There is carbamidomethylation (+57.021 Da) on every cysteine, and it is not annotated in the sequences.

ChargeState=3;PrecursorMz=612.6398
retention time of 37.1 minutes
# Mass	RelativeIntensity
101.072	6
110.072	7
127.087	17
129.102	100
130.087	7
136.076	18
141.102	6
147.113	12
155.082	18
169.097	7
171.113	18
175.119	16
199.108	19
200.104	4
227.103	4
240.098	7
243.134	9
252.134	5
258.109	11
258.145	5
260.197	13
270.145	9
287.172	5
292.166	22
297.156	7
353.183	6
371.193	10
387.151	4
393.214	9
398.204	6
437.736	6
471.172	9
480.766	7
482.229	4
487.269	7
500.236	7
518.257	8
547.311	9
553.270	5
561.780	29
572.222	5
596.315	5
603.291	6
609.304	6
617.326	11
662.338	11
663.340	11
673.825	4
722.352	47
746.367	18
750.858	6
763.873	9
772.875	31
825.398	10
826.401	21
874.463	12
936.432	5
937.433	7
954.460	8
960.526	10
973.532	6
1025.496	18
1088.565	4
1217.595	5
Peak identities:
y1 +R: 175.12
y4 +EVD: 518.26
y5 +V: 617.33
y6 +E: 746.37
y7 +K: 874.46
y7 2+: 437.74
y8 +V: 973.53
y8 2+: 487.27
y9 +D: 1088.57
y10 +E: 1217.60
y10 2+: 609.30
y11 2+ +E: 673.83
y12 2+ +P: 722.35
y13 2+ +T: 772.88
b2 +YK: 292.17
b3 +T: 393.21
y13-H2O 2+: 763.87
int. PEED: 471.17
imm(Y): 136.08
Potential peptides:
  YKTPEEDVKEVEVDR (secure, 99%)
Theoretical neutral mass: 1834.8949 Da; Precursor mass error: +1.5 ppm; Share of listed intensity explained: 33%; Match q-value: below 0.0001; Precursor neutral mass: 1834.898 Da; Stretches of unproven order: Y1-K2, E12-D14
Likely co-fragmented peptide: TPAQYDASELK (2+, m/z 611.80): y1 147.11, b2 199.11, y2 260.20, b3 270.15, b4 398.20, y5 547.31, y6 662.34, y7 825.40

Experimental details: Sample source (organism): Homo sapiens. Label-free proteomic comparison of the two craniopharyngioma subtypes, adamantinomatous (ACP) and papillary (PCP), using frozen tumor tissue. Six ACP and six PCP tumors were each analysed by single-run LC-MS/MS to find subtype-associated protein changes. Recorded for this sample: material: tumor tissue; clinical group: papillary craniopharyngioma. The peptides result from digestion with trypsin. Setup: Q Exactive Plus, HCD.